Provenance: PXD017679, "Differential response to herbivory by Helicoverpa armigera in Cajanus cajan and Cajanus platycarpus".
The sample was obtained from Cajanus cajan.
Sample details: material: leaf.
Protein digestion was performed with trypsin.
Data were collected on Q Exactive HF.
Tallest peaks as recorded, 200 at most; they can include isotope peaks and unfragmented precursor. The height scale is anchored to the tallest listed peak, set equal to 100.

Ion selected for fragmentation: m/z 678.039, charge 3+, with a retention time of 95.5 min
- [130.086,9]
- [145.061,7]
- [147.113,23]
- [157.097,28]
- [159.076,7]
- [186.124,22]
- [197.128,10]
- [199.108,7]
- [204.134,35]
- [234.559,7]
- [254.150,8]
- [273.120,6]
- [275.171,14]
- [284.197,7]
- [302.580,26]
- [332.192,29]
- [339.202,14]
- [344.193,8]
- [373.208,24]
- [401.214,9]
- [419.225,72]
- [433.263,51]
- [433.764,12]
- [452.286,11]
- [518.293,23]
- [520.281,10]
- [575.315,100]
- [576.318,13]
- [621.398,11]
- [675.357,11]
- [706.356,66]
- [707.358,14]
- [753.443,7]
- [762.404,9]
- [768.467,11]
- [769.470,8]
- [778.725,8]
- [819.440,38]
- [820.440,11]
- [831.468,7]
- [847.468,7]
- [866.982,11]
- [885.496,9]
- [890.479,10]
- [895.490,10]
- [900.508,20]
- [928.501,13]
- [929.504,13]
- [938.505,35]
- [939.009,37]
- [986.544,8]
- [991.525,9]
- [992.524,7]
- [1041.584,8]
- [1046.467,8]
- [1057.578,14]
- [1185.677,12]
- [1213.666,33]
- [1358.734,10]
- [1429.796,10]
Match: GVSGAFRPGVLTALMGVSGAGK
Estimated probability: 99%
PTMs: none
Calculated mass: 2031.0935 Da
Backbone bonds with an ion: 14 of 21
Order not fixed by the main ion series: G1-V2, S3-R7, P8-V10
What each peak is: 130.09: y1-NH3; 145.06: int. SG; 147.11: y1; 157.10: b2; 186.12: y2-H2O; 204.13: y2; 254.15: int. PGV; 273.12: int. SGAG; 275.17: y3; 332.19: y4; 401.21: y5-H2O; 419.23: y5; 518.29: y6; 575.32: y7; 576.32: y7 isotope; 675.36: b7; 706.36: y8; 707.36: y8 isotope; 819.44: y9; 820.44: y9 isotope; 890.48: y10; 900.51: a10; 928.50: b10; 929.50: y20-H2O^2+; 938.51: y20^2+; 939.01: y20^2+ isotope; 991.53: y11; 992.52: y11 isotope; 1041.58: b11; 1185.68: y13-H2O; 1213.67: b13